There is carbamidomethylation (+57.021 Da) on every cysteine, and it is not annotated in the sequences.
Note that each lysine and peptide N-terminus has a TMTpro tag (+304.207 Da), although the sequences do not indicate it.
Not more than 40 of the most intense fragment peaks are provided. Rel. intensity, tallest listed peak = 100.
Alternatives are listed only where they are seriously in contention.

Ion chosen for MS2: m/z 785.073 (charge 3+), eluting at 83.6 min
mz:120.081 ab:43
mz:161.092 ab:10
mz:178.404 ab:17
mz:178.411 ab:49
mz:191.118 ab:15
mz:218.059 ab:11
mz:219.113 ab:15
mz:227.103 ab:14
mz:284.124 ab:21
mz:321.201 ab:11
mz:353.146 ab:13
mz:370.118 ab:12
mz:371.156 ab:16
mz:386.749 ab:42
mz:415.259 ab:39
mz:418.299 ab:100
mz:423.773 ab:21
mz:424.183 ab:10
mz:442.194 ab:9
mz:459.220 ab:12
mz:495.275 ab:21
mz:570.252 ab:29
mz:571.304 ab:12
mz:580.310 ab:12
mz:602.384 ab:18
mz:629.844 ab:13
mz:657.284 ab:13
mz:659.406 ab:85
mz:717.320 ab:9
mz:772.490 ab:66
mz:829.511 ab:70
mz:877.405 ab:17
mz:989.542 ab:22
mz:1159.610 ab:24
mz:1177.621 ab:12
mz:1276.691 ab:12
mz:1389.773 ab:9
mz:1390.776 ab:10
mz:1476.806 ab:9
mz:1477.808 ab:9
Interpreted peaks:
161.092: y2 +AA
877.405: y9
418.299: b1 +L
602.384: b3 +PS
659.406: b4 +G
772.490: b5 +L
829.511: b6 +G
989.542: b7 +C
1177.621: b9 +ST
1276.691: b10 +V
1389.773: b11 +L
1476.806: b12 +S
1159.610: b9-H2O
191.118: int FA-CO
218.059: int GC
219.113: int FA
227.103: int PE
284.124: int PEG
371.156: int SPEG
442.194: int PEGSA
570.252: int PEGSAQ
120.081: immonium F
1390.776: b11 iso1
1477.808: b12 iso1
Proposed peptide: LPSGLGCSTVLSPEGSAQFAA
Certainty: 99%
Calculated mass: 2352.1956 Da; Bond coverage: 11 of 20; Source protein: Bifunctional phosphoribosylaminoimidazole carboxylase/phosphoribosylaminoimidazole succinocarboxamide synthetase (PAICS, P22234); Protein positions: 368-388; Protein's organism: Homo sapiens

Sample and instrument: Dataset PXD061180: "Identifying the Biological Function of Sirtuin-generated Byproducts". Origin (species): Homo sapiens. The sample: strain: HCT116; material: cell lysate; extract: soluble fraction after 48-58 °C heat gradient; multiplexed treatments: water control, O-acetyl-ADP-ribose, ADP-ribose, nicotinamide, NAD, AMP (1 mM each). Proteins were digested with trypsin. Run on Orbitrap Fusion Lumos, fragmented with HCD.